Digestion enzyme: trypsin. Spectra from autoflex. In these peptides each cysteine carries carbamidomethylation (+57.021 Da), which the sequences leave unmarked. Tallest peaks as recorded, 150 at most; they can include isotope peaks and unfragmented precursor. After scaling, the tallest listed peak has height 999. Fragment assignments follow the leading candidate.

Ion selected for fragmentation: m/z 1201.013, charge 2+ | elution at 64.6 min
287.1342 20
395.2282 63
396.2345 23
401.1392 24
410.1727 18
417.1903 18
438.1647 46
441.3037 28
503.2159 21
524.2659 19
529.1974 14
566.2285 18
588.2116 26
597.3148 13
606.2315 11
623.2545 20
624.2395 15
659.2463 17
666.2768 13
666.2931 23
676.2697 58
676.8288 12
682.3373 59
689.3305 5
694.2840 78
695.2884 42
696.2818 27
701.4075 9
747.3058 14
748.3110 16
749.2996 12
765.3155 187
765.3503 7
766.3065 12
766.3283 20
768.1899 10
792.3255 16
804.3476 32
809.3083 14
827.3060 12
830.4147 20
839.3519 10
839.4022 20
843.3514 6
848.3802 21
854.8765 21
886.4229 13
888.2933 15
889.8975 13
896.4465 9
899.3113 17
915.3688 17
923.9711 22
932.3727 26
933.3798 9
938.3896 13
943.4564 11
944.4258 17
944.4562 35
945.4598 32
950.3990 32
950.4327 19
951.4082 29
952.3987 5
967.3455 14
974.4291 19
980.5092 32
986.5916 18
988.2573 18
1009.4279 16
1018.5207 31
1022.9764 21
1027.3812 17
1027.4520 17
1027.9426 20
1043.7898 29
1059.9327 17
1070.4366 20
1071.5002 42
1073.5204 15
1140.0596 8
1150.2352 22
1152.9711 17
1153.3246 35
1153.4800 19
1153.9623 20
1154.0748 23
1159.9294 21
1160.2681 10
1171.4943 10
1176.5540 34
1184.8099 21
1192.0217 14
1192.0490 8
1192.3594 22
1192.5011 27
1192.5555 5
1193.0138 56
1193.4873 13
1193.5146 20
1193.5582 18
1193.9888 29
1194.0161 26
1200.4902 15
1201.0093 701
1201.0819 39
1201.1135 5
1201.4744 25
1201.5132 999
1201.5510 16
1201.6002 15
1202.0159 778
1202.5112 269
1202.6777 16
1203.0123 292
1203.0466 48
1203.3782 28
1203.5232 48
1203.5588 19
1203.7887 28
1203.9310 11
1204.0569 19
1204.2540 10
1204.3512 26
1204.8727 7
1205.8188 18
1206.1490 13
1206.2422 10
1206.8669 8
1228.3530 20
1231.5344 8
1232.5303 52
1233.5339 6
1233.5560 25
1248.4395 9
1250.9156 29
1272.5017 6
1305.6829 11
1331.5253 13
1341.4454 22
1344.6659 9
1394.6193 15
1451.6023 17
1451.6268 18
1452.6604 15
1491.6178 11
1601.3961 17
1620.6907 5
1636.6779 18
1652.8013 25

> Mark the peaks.
y3 at 395.23 | y4 at 524.27 | y6 at 682.34 | y8 at 886.42 | y9 at 943.46 | y10 at 1071.50 | y11 at 1231.53 | y12 at 1394.62 | y13 at 1451.63 | y15 at 1636.68 | y17^2 at 889.90 | b5 at 623.25 | b6 at 694.28 | b7 at 765.32 | b9 at 950.40 | y18-NH3^2 at 974.43 | b6-H2O at 676.27 | b7-H2O at 747.31 | b9-H2O at 932.37 | precursor-H2O^2 at 1192.02 | precursor-NH3^2 at 1192.50 | precursor^2 at 1201.01 | y3 M+1 at 396.23 | b6 M+1 at 695.29 | b9-H2O M+1 at 933.38 | b9 M+1 at 951.41

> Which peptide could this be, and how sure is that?
SDFSWAAGQGYCQGGFSAEFTK (firm, 99%)

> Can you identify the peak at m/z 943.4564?
It is y9 at m/z 943.4564: the last 9 residues (GGFSAEFTK), charge 1+.